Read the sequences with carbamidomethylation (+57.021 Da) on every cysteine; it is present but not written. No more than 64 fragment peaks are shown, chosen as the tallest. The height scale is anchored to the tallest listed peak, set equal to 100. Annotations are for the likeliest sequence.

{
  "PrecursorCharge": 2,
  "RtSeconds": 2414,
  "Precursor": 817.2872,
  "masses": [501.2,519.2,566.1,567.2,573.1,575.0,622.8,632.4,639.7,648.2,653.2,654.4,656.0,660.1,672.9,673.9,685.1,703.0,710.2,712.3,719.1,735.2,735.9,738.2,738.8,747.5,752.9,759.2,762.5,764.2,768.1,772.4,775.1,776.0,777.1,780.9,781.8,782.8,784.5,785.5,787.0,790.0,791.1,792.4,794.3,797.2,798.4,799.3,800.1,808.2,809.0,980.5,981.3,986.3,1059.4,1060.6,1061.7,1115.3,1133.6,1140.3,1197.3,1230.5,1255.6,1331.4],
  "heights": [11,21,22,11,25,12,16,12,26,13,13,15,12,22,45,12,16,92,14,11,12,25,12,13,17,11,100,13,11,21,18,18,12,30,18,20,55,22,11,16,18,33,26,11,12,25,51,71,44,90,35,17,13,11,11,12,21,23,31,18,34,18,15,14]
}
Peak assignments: 519.2 [y4]; 648.2 [y5]; 654.4 [b5]; 672.9 [y11²⁺]; 752.9 [y12²⁺]; 808.2 [prec-H2O²⁺]; 980.5 [y8]; 981.3 [y8 isotope]; 986.3 [b8]; 1115.3 [b9]; 1140.3 [y9]; 1197.3 [y10]; 1230.5 [b10]; 1331.4 [b11]
Best hit: (ac)-SCFGCCGDEDTQR, 99%
PTMs: acetylation on the N-terminus
Formula: C61H92N20O27S3
Calculated mass: 1632.5603 Da
Error: -0.3 ppm
Cleavages seen: 9 of 12
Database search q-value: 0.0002

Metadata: The enzyme used for digestion was trypsin. For these spectra the fragmentation method was CID. Fragment tolerance: 0.5 m/z.